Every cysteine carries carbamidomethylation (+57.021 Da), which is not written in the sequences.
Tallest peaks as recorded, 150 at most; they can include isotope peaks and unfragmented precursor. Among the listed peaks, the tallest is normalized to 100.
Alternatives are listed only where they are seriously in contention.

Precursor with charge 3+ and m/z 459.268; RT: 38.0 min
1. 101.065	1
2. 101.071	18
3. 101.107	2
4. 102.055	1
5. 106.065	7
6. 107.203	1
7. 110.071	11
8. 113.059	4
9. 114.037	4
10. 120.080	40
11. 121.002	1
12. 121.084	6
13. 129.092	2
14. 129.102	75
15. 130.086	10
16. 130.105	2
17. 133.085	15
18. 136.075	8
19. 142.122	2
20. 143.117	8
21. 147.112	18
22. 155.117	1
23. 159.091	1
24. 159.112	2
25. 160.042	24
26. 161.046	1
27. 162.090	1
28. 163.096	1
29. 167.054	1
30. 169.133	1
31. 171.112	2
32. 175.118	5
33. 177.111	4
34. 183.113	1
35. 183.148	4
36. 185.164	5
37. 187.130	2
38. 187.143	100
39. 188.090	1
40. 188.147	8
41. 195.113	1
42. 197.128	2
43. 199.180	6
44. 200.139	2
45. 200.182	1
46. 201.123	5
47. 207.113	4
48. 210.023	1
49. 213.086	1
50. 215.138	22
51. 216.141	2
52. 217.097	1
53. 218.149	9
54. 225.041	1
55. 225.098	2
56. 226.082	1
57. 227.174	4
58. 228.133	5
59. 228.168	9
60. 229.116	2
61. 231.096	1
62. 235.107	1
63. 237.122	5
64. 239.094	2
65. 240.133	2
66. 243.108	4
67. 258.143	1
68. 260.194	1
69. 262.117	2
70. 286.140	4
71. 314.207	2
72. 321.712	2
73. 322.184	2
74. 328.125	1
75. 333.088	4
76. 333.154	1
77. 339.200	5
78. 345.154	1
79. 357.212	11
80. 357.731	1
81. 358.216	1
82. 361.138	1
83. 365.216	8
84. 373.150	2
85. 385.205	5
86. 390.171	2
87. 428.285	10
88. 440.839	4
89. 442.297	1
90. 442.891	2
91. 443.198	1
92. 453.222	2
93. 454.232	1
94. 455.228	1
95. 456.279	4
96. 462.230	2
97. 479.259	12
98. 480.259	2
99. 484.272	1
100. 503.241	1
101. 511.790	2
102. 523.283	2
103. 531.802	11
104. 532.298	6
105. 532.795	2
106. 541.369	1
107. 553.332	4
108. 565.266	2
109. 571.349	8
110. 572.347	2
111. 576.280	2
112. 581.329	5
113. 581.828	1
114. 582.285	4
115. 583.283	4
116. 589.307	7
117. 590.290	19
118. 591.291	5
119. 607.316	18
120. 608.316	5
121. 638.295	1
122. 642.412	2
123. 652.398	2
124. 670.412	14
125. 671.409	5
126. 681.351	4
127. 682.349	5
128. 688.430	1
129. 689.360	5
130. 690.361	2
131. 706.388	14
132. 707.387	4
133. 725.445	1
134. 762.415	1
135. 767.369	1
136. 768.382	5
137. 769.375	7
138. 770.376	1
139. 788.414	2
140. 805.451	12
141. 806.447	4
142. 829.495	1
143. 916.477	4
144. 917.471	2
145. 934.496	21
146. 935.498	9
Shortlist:
1. TLVKEVVQNFAK [almost certain, 99%]
Modified residues: none; Backbone bonds with an ion: 10 of 11; Protein: Coactosin-like protein (COTL1, Q14019); Residues: 99-110; Organism: Homo sapiens; Order not shown by the fragments: T1-L2
Fragment ions:
y2-NH3^2+ 101.065
immonium Q 101.071
immonium K 101.107
immonium E 102.055
immonium F 120.080
immonium F iso1 121.084
y1-H2O 129.102
y1-NH3 130.086
y1-H2O iso1 130.105
y1 147.112
y3^2+ 183.113
a2 187.143
a2 iso1 188.147
b2-H2O 197.128
y2-H2O 200.139
y2-NH3 201.123
b2 215.138
b2 iso1 216.141
y2 218.149
internal VQ 228.133
internal VK 228.168
internal EV 229.116
y4^2+ 240.133
internal QN 243.108
internal KE 258.143
internal NF 262.117
b3 314.207
internal NFA 333.154
internal VKE-H2O 339.200
internal VKE 357.212
internal VKE iso1 358.216
y3 365.216
b4 442.297
internal VKEV 456.279
y4-NH3 462.230
y4 479.259
y4 iso1 480.259
y9-NH3^2+ 523.283
y9^2+ 531.802
b5-H2O 553.332
b5 571.349
b5 iso1 572.347
y10^2+ 581.329
y10^2+ iso1 581.828
y5-NH3 590.290
y5-NH3 iso1 591.291
y5 607.316
y5 iso1 608.316
a6 642.412
b6-H2O 652.398
b6 670.412
b6 iso1 671.409
y6-NH3 689.360
y6-NH3 iso1 690.361
y6 706.388
y6 iso1 707.387
y7 805.451
y8-H2O 916.477
y8 934.496
y8 iso1 935.498

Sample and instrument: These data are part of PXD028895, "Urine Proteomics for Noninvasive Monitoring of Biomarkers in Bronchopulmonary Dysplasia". The sample derives from Homo sapiens. The sample: material: urine; time: within 72 hours of birth; extract: MStern Blotting tryptic digest. Enzymatic digestion was performed using trypsin. The peptide ions were fragmented by HCD; the mass spectrometer was Q Exactive.